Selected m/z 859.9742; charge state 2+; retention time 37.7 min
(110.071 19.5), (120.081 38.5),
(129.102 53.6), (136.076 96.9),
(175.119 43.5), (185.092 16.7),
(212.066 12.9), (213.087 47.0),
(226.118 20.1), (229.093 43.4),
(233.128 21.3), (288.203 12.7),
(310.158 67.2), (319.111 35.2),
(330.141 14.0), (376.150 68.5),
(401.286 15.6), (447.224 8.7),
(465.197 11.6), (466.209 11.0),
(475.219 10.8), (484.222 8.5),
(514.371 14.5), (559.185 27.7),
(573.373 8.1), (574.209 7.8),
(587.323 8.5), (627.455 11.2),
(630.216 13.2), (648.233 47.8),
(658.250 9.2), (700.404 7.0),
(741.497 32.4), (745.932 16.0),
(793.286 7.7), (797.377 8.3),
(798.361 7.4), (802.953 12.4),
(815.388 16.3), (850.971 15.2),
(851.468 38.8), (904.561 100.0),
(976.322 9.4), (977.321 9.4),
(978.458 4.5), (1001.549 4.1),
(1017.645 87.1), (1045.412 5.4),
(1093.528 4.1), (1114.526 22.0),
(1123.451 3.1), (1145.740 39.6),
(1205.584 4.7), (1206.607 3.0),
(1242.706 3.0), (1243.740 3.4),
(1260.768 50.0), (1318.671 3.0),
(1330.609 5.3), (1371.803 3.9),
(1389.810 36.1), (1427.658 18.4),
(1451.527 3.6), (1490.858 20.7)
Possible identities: {"NNTEDKLYNLLLLR": "99%"}
Molecular formula: C76H127N21O24; Bonds covered: 13 of 13; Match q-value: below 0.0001; Source protein: Ubiquitin carboxyl-terminal hydrolase 15 (USP15, Q9Y4E8); Protein positions: 600-613; Precursor neutral mass: 1717.934 Da
Peak labels: 136.076 Imm-Y; 175.119 y1; 212.066 b2-17; 229.093 b2; 288.203 y2; 330.141 b3; 401.286 y3; 514.371 y4; 573.373 y9(2+); 574.209 b5; 627.455 y5; 741.497 y6; 745.932 y12(2+); 797.377 b7-18; 798.361 b7-17; 802.953 y13(2+); 815.388 b7; 850.971 parent-18(2+); 851.468 parent-17(2+); 904.561 y7; 978.458 b8; 1017.645 y8; 1145.740 y9; 1205.584 b10; 1243.740 y10-17; 1260.768 y10; 1318.671 b11; 1371.803 y11-18; 1389.810 y11; 1490.858 y12

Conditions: The sample was taken from Homo sapiens. Digestion of the proteins employed trypsin. Fragmentation: HCD.